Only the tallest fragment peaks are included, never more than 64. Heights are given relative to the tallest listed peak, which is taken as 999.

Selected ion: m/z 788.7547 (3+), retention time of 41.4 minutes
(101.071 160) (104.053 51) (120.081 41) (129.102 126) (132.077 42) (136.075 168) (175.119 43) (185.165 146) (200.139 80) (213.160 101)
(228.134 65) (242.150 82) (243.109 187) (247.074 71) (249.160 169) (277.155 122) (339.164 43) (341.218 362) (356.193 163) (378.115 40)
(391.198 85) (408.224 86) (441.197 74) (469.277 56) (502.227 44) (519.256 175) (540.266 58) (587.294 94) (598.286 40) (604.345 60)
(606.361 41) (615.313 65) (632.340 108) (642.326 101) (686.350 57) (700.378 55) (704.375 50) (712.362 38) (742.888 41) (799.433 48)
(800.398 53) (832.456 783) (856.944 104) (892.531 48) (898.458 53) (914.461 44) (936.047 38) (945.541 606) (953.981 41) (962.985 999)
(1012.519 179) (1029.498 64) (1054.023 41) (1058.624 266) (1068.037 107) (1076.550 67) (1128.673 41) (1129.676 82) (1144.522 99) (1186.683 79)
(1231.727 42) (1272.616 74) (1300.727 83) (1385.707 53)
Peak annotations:
mz,ion
101.071,imm Q
104.053,imm M
175.119,y1
185.165,a2
213.160,b2
341.218,b3
441.197,int. PDID
540.266,int. PDIDV
704.375,y6
742.888,y13^2+
800.398,y14^2+
856.944,y15^2+
898.458,y8
914.461,y16^2+
953.981,y17-H2O^2+
962.985,y17^2+
1012.519,y18^2+
1029.498,y9
1068.037,y19-NH3^2+
1076.550,y19^2+
1144.522,y10
1272.616,y11
1385.707,y12
Peptide: VLQVPDIDVLKDMGHGVLMER [secure]
Modified residues: none; Chemical formula: C103H174N28O31S2; Calculated mass: 2363.2341 Da; Precursor error: +3.4 ppm; Explained intensity: 39%; Bonds covered: 14 of 20; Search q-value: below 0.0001; Protein: Meso-diaminopimelate D-dehydrogenase (Amuc_0581, B2UPE1); Residues: 207-227; Taxon: Akkermansia muciniphila
Probably mixed in: YLNQILPEAFAAVK [z=2] - b2 277.155, b3 391.198, b4 519.256, y6 606.361, b5 632.340, y8 832.456, y9 945.541, y10 1058.624, y11 1186.683, y12 1300.727

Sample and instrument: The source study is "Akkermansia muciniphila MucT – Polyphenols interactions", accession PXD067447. This sample is of Akkermansia muciniphila ATCC BAA-835 origin. Recorded for this sample: strain: MucT (ATCC BAA-835); material: cells; medium: basal medium; treatment: vehicle control; time: 21 h. The enzyme used for digestion was trypsin. Run on Orbitrap Exploris 480, fragmented with HCD.